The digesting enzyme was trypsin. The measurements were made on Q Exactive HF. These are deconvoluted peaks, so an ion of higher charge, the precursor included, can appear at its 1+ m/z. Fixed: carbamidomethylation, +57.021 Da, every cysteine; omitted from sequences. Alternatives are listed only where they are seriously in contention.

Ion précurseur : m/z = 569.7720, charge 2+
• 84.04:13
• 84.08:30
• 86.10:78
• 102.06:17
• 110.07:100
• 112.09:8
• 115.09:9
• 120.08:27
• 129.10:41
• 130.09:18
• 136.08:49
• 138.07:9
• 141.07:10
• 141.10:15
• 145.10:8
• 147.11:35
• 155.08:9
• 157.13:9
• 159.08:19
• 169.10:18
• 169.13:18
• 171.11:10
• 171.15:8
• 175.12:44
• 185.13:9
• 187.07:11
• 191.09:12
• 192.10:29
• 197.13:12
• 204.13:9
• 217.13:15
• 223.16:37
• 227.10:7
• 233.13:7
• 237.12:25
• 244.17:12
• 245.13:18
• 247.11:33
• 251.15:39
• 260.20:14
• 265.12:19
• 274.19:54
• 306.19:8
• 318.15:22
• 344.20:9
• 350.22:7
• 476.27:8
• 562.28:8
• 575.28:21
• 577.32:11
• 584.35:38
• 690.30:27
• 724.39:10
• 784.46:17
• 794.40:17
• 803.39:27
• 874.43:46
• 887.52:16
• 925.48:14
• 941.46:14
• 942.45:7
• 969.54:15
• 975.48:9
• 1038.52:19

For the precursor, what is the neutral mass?
1137.529 Da, found by subtracting 1.00728 from the m/z and multiplying the difference by 2.

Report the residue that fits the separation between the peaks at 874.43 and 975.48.
The observed gap, 101.05, agrees with the residue mass of threonine (T), 101.05.

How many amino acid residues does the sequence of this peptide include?
The peptide has 10 residues.

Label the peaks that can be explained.
86.10 imm. L/I
274.19 y2
136.08 imm. Y
874.43 y8
175.12 y1
247.11 b2-H2O
803.39 y7
690.30 y6
237.12 a2
318.15 b3-H2O
575.28 y5
265.12 b2
975.48 y9
112.09 imm. R-NH3

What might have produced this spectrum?
YTALDADDVR
ID confidence: 99%

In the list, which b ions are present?
b2.

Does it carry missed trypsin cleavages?
Missed cleavages: none.

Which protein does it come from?
ATPase of the ABC class (SRIMR7_37995, A0ABY3ZCN8), residues 143 to 152.